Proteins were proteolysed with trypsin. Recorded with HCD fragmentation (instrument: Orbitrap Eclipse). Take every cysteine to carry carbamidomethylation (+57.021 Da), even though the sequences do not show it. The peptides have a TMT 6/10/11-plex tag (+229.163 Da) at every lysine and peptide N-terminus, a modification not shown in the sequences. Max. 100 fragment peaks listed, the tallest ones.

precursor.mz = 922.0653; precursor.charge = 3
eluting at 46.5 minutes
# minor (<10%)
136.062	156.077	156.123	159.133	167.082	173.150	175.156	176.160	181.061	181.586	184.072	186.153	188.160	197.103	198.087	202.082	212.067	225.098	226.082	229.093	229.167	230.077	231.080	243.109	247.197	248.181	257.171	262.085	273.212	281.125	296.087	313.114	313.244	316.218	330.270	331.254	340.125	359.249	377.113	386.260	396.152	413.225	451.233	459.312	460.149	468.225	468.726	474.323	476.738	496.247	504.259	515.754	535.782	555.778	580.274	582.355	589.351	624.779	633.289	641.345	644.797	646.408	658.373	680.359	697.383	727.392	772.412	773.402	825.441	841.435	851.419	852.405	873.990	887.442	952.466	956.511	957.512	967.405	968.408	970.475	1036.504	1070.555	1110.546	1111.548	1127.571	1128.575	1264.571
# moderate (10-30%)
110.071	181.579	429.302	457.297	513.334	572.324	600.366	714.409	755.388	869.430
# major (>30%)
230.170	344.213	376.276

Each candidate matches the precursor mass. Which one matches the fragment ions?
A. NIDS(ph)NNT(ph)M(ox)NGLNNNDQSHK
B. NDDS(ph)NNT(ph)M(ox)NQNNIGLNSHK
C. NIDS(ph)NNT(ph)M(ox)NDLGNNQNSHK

C = NIDS(ph)NNT(ph)M(ox)NDLGNNQNSHK. Ion types: b and y; matched: 9 for A, 6 for B and 13 for C.

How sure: 0.99
Ions assigned: 376.28 -> y1+, 513.33 -> y2+, 257.17 -> y2++, 600.37 -> y3+, 714.41 -> y4+, 956.51 -> y6+, 1070.56 -> y7+, 535.78 -> y7++, 1127.57 -> y8+, 344.21 -> b1+, 457.30 -> b2+, 572.32 -> b3+, 967.41 -> b6+, 359.25 -> y1-NH3+, 582.36 -> y3-H2O+, 697.38 -> y4-NH3+, 825.44 -> y5-NH3+, 413.23 -> y5-NH3++, 1110.55 -> y8-NH3+, 555.78 -> y8-NH3++, 641.35 -> b4-H3PO4+, 755.39 -> b5-H3PO4+, 869.43 -> b6-H3PO4+, 316.22 -> a1+, 429.30 -> a2+, 184.07 -> NS-H2O internal, 197.10 -> SH-CO internal, 202.08 -> NS internal, 225.10 -> SH internal, 229.09 -> NN internal, 230.08 -> ND internal, 243.11 -> NQ internal, 262.09 -> M(ox)N internal, 377.11 -> M(ox)ND internal, 110.07 -> imm. H, 230.17 -> intact tag, 957.51 -> y6+ M+1, 968.41 -> b6+ M+1, 1111.55 -> y8-NH3+ M+1, 1128.58 -> y8+ M+1